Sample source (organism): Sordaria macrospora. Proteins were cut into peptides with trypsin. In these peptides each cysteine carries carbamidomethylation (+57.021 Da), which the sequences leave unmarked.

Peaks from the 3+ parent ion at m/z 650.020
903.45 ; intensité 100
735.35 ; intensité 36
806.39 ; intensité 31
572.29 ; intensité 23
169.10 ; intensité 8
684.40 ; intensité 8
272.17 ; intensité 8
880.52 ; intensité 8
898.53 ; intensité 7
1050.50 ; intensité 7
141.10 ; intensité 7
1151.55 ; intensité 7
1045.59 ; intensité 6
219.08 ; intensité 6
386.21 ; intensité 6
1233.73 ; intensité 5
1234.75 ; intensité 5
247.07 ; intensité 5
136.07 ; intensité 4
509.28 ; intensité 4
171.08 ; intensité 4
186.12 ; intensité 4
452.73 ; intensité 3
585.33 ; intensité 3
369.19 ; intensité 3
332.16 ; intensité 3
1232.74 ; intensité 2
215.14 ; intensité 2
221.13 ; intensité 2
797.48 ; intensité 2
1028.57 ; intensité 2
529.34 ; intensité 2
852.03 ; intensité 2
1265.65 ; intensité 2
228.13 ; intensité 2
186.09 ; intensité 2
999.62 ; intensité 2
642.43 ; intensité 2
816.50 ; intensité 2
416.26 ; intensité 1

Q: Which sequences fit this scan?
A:
1. GKTIGQVLTFPAYWNPR 99%

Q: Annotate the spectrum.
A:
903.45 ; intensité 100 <y7>
735.35 ; intensité 36 <y5>
806.39 ; intensité 31 <y6>
572.29 ; intensité 23 <y4>
169.10 ; intensité 8 <b2-NH3>
684.40 ; intensité 8 <b7>
272.17 ; intensité 8 <y2>
880.52 ; intensité 8 <b9-H2O>
898.53 ; intensité 7 <b9>
1050.50 ; intensité 7 <y8>
141.10 ; intensité 7 <unassigned>
1151.55 ; intensité 7 <y9>
1045.59 ; intensité 6 <b10>
219.08 ; intensité 6 <unassigned>
386.21 ; intensité 6 <y3>
1233.73 ; intensité 5 <unassigned>
1234.75 ; intensité 5 <unassigned>
247.07 ; intensité 5 <unassigned>
136.07 ; intensité 4 <Y immonium>
509.28 ; intensité 4 <unassigned>
171.08 ; intensité 4 <unassigned>
186.12 ; intensité 4 <b2>
452.73 ; intensité 3 <unassigned>
585.33 ; intensité 3 <b6>
369.19 ; intensité 3 <y3-NH3>
332.16 ; intensité 3 <PAY internal>
1232.74 ; intensité 2 <unassigned>
215.14 ; intensité 2 <TI internal>
221.13 ; intensité 2 <unassigned>
797.48 ; intensité 2 <b8>
1028.57 ; intensité 2 <b10-NH3>
529.34 ; intensité 2 <unassigned>
852.03 ; intensité 2 <unassigned>
1265.65 ; intensité 2 <unassigned>
228.13 ; intensité 2 <QV internal>
186.09 ; intensité 2 <GQ internal>
999.62 ; intensité 2 <unassigned>
642.43 ; intensité 2 <unassigned>
816.50 ; intensité 2 <unassigned>
416.26 ; intensité 1 <unassigned>
Apparently also in the isolation window: DMAGVLKPHAATLLIGAIR [z=3] - b2 247.07, y4 416.26, y5 529.34, y6 642.43, y12 1232.74